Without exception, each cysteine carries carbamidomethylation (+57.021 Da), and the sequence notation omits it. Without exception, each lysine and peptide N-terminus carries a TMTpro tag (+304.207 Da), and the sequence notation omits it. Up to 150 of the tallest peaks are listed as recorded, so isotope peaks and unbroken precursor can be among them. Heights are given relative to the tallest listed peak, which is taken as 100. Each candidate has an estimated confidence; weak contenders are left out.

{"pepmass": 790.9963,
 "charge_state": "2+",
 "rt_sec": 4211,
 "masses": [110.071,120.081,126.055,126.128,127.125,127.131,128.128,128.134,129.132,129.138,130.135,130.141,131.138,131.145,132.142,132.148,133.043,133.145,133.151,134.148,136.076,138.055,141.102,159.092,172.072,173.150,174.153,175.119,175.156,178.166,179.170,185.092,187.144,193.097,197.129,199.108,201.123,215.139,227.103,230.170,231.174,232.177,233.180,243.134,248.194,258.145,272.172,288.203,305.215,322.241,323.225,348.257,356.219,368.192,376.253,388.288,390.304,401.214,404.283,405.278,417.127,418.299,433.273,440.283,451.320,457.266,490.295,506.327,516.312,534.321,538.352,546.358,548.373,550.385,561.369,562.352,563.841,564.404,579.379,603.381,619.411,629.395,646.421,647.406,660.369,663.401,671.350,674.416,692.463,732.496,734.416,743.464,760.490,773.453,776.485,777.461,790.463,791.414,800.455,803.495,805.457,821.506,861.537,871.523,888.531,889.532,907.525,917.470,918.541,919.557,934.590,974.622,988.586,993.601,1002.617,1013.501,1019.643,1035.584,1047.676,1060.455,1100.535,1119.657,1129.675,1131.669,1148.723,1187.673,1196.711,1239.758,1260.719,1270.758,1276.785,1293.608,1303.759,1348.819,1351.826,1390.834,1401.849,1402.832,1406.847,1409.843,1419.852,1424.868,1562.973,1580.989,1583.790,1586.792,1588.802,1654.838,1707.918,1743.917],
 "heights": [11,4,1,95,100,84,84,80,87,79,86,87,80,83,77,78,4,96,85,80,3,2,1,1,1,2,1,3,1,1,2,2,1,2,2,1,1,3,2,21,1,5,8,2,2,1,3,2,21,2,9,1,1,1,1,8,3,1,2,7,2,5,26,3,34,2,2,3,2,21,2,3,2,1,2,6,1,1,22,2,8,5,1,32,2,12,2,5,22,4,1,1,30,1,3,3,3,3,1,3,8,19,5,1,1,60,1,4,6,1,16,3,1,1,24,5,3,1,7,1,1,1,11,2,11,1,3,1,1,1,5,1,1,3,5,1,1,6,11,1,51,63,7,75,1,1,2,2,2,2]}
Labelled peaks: y1 +K (451.32), y2 +Q (579.38), y3 +I (692.46), y4 +E (821.51), y5 +L (934.59), y6 +L (1047.68), y7 +T (1148.72), b1 +Q (433.27), b2 +T (534.32), b3 +L (647.41), b4 +L (760.49), b5 +E (889.53), b6 +I (1002.62), y2-H2O (561.37), y2-NH3 (562.35), y4-H2O (803.50), b2-H2O (516.31), b3-H2O (629.40), b4-NH3 (743.46), b5-H2O (871.52), a1 (405.28), a2 (506.33), a3 (619.41), a4 (732.50), a5 (861.54), a6 (974.62), precursor (1580.99), internal-TL-CO (187.14), internal-TL-H2O (197.13), internal-TL (215.14), internal-LE (243.13), internal-LLE (356.22), internal-TLLE (457.27), whole tag (305.22), reporter ion (126.13), reporter ion (127.13), reporter ion (127.13), reporter ion (128.13), reporter ion (128.13), reporter ion (129.13), reporter ion (129.14), reporter ion (130.14), reporter ion (130.14), reporter ion (131.14), reporter ion (131.15), reporter ion (132.14), reporter ion (132.15), reporter ion (133.15), reporter ion (133.15), reporter ion (134.15)
Potential peptides: {"QTLLEIQK": "99%"}
Mods: only the fixed ones | Monoisotopic mass: 1579.9794 Da | Precursor error: -0.9 ppm | Matched intensity: 82% | Backbone bonds with an ion: 7 of 7 | Taxon: Rattus norvegicus

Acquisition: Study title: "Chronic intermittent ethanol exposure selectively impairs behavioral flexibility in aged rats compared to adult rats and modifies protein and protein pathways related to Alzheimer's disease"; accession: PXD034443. The biological source of the sample is Rattus norvegicus. Experimental condition: material: hippocampus; time: young adult (8 weeks old at start); tmt mix: ethanol gavage and water gavage rats; fraction: 10. For digestion, trypsin was used. Note that the instrument was Q Exactive HF.